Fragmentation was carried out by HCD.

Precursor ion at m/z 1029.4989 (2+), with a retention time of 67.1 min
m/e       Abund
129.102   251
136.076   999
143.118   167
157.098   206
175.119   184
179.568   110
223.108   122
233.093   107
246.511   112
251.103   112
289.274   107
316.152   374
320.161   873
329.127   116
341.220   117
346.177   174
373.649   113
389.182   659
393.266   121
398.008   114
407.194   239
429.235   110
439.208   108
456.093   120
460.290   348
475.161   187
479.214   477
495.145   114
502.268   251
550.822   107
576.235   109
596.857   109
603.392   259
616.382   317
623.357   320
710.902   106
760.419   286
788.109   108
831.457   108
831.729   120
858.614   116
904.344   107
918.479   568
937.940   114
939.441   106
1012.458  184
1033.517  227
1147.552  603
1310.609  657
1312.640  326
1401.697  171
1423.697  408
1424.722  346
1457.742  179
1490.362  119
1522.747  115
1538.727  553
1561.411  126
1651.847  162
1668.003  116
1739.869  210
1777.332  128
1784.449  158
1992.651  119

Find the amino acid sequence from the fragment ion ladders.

The 2+ precursor at m/z 1029.4989 corresponds to a neutral mass of 2056.983 Da.

Beginning at water plus a proton (19.018), read the y ions from the C-terminus:
y1 175.119: +156.101 = R
y(n) 460.290: +285.171 = an unresolved gap
y(n) 623.357: +163.067 = Y
y(n) 760.419: +137.062 = H
y(n) 831.457: +71.038 = A
y(n) 918.479: +87.022 = S
y(n) 1033.517: +115.038 = D
y(n) 1147.552: +114.035 = N
y(n) 1310.609: +163.057 = Y
y(n) 1423.697: +113.088 = L/I
y(n) 1538.727: +115.030 = D
Gap between the last y ion and the whole peptide (MH+): 519.26 = an unresolved gap

Start at 1.007 (a proton) and follow the b series from the N-terminus:
b(n) 157.098: +156.091 = a gap, perhaps R, or G + V
b(n) 320.161: +163.063 = Y
b(n) 407.194: +87.033 = S

b 407.194 plus y 1538.727 differs from the neutral mass plus two protons by 113.08 = L/I

Partial sequence: <156.091>YSLDLYNDSAHY<285.171>R. Leu and Ile weigh the same, so both are written L.

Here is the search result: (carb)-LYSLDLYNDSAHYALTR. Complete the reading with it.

156.091 Da is (carb)-L, whose residues add up to 156.090.
285.171 Da is ALT, whose residues add up to 285.169.
Calculated mass 2056.985 Da; observed 2056.983 Da.

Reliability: 99%
Matched peaks:
m/z 175.119: y1
m/z 460.290: y4
m/z 623.357: y5
m/z 760.419: y6
m/z 831.457: y7
m/z 918.479: y8
m/z 1033.517: y9
m/z 1147.552: y10
m/z 1310.609: y11
m/z 1423.697: y12
m/z 1538.727: y13
m/z 157.098: b1
m/z 320.161: b2
m/z 407.194: b3
m/z 389.182: b3-H2O
m/z 502.268: b4-H2O
m/z 129.102: a1
m/z 223.108: int YS-CO
m/z 233.093: int YS-H2O
m/z 251.103: int YS
m/z 316.152: int SLD
m/z 429.235: int SLDL
m/z 479.214: int YSLD
m/z 136.076: immonium Y